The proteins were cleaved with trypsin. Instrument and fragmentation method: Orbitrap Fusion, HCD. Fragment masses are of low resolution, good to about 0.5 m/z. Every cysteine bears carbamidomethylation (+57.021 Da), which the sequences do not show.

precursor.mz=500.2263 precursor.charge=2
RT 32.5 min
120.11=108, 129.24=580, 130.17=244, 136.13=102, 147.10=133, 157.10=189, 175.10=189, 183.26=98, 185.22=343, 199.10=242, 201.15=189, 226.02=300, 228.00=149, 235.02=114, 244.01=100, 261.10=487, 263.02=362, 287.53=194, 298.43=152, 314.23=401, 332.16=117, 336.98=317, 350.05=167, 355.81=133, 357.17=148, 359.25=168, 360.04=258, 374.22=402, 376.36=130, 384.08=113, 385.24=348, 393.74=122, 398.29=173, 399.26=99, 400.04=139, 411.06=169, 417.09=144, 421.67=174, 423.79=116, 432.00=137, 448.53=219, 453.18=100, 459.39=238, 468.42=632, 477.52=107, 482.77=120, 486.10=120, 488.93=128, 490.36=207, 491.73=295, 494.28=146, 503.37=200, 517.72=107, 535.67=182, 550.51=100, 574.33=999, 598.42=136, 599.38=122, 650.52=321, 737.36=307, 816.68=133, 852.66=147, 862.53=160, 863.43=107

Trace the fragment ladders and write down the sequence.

The neutral mass is 998.438 Da for the 2+ precursor at m/z 500.2263.

y series, read from the C-terminus, beginning at water plus a proton (19.018):
y1 147.10: +128.08 = K/Q
y2 261.10: +114.00 = N
y3 374.22: +113.12 = L/I
y4 503.37: +129.15 = E
y5 650.52: +147.15 = F
y6 737.36: +86.84 = S
Gap between the last y ion and the whole peptide (MH+): 262.09 = a gap that may be D + F, or D + M(+15.99), or M + M, or V + Y (this step gives no order)

From the N-terminus, the b series, with one proton (1.007) as its origin:
b2 263.02: +262.01 = a gap that may be D + F, or D + M(+15.99), or M + M, or V + Y (this step gives no order)
b3 350.05: +87.03 = S

Together the steps give <262.01>SFELN(K/Q), with each open stretch written as its mass. Any L could be I.

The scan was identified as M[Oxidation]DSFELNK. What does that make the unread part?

- M[Oxidation]D: calculated 262.062, observed 262.01
The whole peptide comes to 998.438 Da, against 998.438 measured.

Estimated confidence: 99%
Assignments: y1 = 147.10, y2 = 261.10, y3 = 374.22, y4 = 503.37, y5 = 650.52, y6 = 737.36, b2 = 263.02, b3 = 350.05, y3-NH3 = 357.17, b3-H2O = 332.16, a2 = 235.02, imm F = 120.11